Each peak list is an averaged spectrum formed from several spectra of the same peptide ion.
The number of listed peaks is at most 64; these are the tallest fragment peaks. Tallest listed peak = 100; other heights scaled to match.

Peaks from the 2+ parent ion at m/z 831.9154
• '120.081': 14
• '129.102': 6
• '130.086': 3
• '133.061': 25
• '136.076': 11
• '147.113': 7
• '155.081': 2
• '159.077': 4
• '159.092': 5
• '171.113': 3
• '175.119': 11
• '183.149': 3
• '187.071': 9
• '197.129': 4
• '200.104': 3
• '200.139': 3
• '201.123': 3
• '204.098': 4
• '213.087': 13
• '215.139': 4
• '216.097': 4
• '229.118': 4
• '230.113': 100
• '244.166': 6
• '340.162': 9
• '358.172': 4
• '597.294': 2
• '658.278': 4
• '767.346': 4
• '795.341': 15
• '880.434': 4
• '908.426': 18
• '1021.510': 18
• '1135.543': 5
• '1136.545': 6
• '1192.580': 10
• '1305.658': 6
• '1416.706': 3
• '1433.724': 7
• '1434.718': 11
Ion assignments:
120.081  F immonium
133.061  y_1
171.113  int. GI
213.087  y_2-NH3
216.097  int. NT
230.113  y_2
340.162  y_3-H2O
358.172  y_3
658.278  b_6
767.346  a_7
795.341  b_7
880.434  a_8
908.426  b_8
1021.510  b_9
1135.543  b_10
1136.545  b_10 13C
1192.580  b_11
1305.658  b_12
1433.724  b_13
1434.718  b_13 13C
Candidate: Q(-17.03)PFSNTHLINGIQPN
Conf.: high, 99%
Chemical formula: C74H111N21O23
Calculated mass: 1661.8162 Da
Share of listed intensity explained: 75%
Species: Escherichia coli

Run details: The sample comes from Escherichia coli. Peptide fragmentation: HCD.